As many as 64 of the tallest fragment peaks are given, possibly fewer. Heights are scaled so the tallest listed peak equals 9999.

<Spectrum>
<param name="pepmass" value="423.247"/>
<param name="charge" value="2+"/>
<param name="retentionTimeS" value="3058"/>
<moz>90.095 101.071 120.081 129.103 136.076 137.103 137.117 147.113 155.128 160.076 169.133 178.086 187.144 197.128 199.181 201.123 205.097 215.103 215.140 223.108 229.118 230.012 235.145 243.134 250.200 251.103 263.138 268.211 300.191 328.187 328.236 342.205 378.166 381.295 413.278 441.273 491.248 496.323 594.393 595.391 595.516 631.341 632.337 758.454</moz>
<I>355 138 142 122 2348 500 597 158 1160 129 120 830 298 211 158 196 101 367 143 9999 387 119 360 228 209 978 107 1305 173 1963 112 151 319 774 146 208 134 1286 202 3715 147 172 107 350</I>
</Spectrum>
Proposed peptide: SYVDLLK(+8.01)
Confidence in the match: 99%
Bonds covered: 6 of 6
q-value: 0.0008
Species: Homo sapiens
Observed mass: 844.479 Da
Peak assignments: 155.128: y1; 268.211: y2; 381.295: y3; 496.323: y4; 595.391: y5; 758.454: y6; 251.103: b2; 137.117: y1-H2O; 250.200: y2-H2O; 223.108: a2; 201.123: internal DL-CO; 215.103: internal VD; 229.118: internal DL; 235.145: internal YV-CO; 263.138: internal YV; 328.187: internal VDL; 342.205: internal DLL; 378.166: internal YVD; 441.273: internal VDLL; 491.248: internal YVDL; 136.076: imm(Y)

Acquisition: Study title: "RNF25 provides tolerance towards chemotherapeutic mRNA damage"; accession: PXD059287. The origin of the sample is Homo sapiens. The study asks how cells tolerate RNA damage caused by the chemotherapeutic nucleoside analogue azacytidine, and identifies RNF25 as a resistance factor and GCN1/GCN2 as mediators of the integrated stress response. Triple-SILAC-labelled HAP1 cells of different genotypes (control AAVS, RNF25, GCN1 or GCN2 knockout) were treated with cytidine or azacytidine for 4 hours. Labels were pooled, and ubiquitylome (diGly) and phosphoproteome enrichments were analysed. Recorded for this sample: strain: HAP1; material: cells; dose: 5 µM; time: 4 hours; extract: diGly (ubiquitin remnant) peptide enrichment. Proteins were subjected to digestion with trypsin. Spectra from Q Exactive Plus, fragmentation method HCD.